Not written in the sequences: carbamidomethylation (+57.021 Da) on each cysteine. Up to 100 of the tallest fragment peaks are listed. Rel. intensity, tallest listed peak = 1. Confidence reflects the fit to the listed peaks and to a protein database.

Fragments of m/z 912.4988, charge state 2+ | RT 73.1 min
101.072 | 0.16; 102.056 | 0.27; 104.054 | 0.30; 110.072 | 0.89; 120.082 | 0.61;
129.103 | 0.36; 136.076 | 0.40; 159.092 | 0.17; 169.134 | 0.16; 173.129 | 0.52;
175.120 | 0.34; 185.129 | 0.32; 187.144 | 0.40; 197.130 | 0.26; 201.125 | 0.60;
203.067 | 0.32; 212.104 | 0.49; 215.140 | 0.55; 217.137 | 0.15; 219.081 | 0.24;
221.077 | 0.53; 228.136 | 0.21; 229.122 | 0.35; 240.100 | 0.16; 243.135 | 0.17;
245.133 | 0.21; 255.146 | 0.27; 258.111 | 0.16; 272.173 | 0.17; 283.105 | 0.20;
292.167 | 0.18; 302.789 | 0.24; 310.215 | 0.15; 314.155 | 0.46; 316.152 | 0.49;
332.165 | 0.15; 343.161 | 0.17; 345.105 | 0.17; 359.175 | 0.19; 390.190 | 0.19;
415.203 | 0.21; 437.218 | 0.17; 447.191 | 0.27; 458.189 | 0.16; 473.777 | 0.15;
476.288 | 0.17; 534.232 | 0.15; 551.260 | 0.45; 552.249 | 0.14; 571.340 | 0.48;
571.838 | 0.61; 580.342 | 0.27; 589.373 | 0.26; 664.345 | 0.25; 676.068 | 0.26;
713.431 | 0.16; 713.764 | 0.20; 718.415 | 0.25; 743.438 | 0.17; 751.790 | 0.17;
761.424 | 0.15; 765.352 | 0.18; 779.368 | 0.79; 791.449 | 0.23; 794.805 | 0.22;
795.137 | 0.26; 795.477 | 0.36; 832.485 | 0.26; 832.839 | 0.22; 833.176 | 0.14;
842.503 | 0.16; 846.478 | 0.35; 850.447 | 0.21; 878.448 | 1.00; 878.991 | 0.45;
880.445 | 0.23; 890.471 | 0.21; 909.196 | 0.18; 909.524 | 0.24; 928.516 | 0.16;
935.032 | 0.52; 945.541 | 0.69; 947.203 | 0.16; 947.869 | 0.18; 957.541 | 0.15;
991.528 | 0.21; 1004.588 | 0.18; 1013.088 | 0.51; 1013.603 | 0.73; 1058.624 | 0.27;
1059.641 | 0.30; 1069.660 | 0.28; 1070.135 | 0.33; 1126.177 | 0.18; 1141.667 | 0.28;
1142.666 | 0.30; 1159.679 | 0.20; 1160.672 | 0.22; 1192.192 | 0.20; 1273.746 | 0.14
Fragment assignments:
221.077,y2 +DS
185.129,b2 +LA
476.288,b4 +YK
589.373,b5 +L
718.415,b6 +E
846.478,b7 +Q
945.541,b8 +V
1058.624,b9 +I
1159.679,b10 +T
580.342,b10^2+
203.067,y2-H2O
316.152,y3-H2O
534.232,y5-H2O
928.516,b8-NH3
1141.667,b10-H2O
571.340,b10-H2O^2+
314.155,internal LMS-H2O
332.165,internal LMS
447.191,internal MSLD
101.072,Imm-Q
102.056,Imm-E
104.054,Imm-M
136.076,Imm-Y
571.838,b10-H2O^2+ M+1
1142.666,b10-H2O M+1
Best candidate: LAYKLEQVITLMSLDS - 99%
Modified residues: none
Elemental formula: C82H138N18O26S
Calculated mass: 1822.9750 Da
Mass error: +4.4 ppm
Intensity explained: 28%
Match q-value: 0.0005

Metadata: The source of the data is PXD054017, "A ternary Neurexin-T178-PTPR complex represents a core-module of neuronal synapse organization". The study covers Mus musculus and Rattus norvegicus. Proteolysis: trypsin. Peptides were fragmented with HCD.